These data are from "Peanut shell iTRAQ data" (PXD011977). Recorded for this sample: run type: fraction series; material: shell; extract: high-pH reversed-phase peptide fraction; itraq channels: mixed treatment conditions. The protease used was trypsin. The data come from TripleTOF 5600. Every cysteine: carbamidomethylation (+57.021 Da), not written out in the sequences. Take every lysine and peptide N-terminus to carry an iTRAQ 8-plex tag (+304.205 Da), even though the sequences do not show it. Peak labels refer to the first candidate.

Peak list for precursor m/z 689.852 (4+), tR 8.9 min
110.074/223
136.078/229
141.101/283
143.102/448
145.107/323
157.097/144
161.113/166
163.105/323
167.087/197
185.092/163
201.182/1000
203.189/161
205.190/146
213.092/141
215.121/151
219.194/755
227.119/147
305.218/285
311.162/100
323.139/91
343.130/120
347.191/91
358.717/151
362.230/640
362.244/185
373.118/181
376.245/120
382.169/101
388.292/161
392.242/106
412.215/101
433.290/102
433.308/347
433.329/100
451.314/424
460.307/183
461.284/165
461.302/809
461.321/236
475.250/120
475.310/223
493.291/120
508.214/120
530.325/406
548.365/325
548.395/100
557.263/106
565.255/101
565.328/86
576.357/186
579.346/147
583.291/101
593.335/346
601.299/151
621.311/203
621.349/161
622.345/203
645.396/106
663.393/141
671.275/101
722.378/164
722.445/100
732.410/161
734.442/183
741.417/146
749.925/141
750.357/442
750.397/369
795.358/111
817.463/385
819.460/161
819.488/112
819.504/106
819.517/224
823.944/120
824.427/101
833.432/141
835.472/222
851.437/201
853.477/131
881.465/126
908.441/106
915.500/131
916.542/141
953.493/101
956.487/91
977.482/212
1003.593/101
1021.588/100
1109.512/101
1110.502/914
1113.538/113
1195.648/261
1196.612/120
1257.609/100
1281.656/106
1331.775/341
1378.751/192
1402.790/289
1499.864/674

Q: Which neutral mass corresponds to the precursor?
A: 2755.379 Da, calculated as (m/z − 1.00728) × 4.

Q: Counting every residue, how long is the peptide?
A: 17 amino acid residues.

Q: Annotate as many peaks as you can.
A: 451.314 [y1 +K], 579.346 [y4++ +CNK], 1331.775 [y6 +SS], 1402.790 [y7 +A], 1499.864 [y8 +P], 881.465 [y10++ +DF], 953.493 [y12++ +GS], 362.230 [b1 +G], 461.302 [b2 +V], 851.437 [b5 +CET], 908.441 [b6 +G], 1110.502 [b8 +SD], 741.417 [y8-H2O++], 977.482 [b7-H2O], 433.308 [a2], 593.335 [a3]

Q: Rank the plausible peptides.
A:
1. GVCETGSDFPASSCNKK | 0.98

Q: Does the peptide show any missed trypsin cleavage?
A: Total missed: 1 (after K16).